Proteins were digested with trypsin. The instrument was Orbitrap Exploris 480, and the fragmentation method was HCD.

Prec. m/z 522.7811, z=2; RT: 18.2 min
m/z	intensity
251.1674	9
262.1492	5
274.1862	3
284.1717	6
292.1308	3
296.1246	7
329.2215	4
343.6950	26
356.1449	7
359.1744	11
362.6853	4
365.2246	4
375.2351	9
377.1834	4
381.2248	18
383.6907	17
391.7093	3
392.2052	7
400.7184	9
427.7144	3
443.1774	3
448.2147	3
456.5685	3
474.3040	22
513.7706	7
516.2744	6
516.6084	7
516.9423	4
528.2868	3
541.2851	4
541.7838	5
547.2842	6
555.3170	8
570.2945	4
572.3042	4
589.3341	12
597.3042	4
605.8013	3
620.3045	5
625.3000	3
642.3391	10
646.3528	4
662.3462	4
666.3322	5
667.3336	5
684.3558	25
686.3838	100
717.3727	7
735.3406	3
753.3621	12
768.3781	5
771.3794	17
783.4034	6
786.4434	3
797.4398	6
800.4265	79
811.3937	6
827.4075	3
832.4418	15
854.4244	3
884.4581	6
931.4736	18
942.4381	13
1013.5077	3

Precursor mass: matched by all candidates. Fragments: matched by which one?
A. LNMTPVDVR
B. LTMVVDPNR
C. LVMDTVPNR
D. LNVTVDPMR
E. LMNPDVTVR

E, i.e. LMNPDVTVR. How many b and y ions does each candidate match? 6 for A, 1 for B, 1 for C, 2 for D and 11 for E.

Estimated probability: 0.99
Interpreted peaks:
274.19 y2
343.70 y6++
359.17 b3
375.24 y3
391.71 y7-H2O++
392.21 y7-NH3++
400.72 y7++
474.30 y4
513.77 precursor-H2O++
572.30 y5-NH3
589.33 y5
686.38 y6
753.36 b7-H2O
771.38 b7
783.40 y7-NH3
800.43 y7
931.47 y8